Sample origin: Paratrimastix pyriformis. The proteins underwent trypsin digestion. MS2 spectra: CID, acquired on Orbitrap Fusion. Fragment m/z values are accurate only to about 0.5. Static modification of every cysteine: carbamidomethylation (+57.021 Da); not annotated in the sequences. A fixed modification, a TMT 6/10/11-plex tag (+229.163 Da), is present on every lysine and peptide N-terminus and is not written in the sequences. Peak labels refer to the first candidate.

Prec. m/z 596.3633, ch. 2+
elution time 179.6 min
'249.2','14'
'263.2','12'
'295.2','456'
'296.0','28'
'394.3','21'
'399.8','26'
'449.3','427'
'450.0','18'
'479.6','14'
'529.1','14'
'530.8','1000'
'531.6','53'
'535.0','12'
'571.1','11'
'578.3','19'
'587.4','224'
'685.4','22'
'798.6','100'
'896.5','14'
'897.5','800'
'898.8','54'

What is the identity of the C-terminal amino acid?
Leucine or isoleucine [L/I].

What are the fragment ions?
295.2 is y2; 394.3 is y3; 587.4 is p-H2O++; 685.4 is b4; 798.6 is b5; 897.5 is b6

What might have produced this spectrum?
DILNLVYL
Match probability: 99%
Runners-up: n/a

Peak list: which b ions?
b4, b5 and b6.